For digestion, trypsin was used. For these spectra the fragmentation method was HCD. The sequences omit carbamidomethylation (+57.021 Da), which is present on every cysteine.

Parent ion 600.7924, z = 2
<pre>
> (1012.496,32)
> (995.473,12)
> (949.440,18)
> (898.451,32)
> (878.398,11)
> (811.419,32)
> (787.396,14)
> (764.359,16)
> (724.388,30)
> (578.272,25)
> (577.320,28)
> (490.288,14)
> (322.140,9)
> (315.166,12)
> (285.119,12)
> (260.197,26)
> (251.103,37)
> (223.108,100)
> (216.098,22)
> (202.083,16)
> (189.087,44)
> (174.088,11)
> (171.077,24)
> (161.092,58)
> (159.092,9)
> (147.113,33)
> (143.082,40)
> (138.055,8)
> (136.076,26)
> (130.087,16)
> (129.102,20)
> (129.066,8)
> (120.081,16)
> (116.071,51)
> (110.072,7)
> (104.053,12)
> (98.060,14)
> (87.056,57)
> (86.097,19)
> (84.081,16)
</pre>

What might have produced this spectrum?
STNSSFSTELK
Match probability: 99%

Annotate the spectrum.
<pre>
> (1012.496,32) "y9"
> (995.473,12) "y9-NH3"
> (949.440,18) "?"
> (898.451,32) "y8"
> (878.398,11) "?"
> (811.419,32) "y7"
> (787.396,14) "?"
> (764.359,16) "?"
> (724.388,30) "y6"
> (578.272,25) "?"
> (577.320,28) "y5"
> (490.288,14) "y4"
> (322.140,9) "?"
> (315.166,12) "?"
> (285.119,12) "b3-H2O"
> (260.197,26) "y2"
> (251.103,37) "?"
> (223.108,100) "?"
> (216.098,22) "int. TN"
> (202.083,16) "int. NS"
> (189.087,44) "b2"
> (174.088,11) "int. NS-CO"
> (171.077,24) "b2-H2O"
> (161.092,58) "a2"
> (159.092,9) "?"
> (147.113,33) "y1"
> (143.082,40) "?"
> (138.055,8) "?"
> (136.076,26) "?"
> (130.087,16) "y1-NH3"
> (129.102,20) "y1-H2O"
> (129.066,8) "?"
> (120.081,16) "F immonium"
> (116.071,51) "?"
> (110.072,7) "?"
> (104.053,12) "?"
> (98.060,14) "?"
> (87.056,57) "N immonium"
> (86.097,19) "L/I immonium"
> (84.081,16) "K-NH3 immonium"
</pre>
Likely co-fragmented peptide: SYANWGSSAEK, charge 2, m/z 600.27; its peaks: b2 251.103, b3 322.140, y7 764.359, y8 878.398, y9 949.440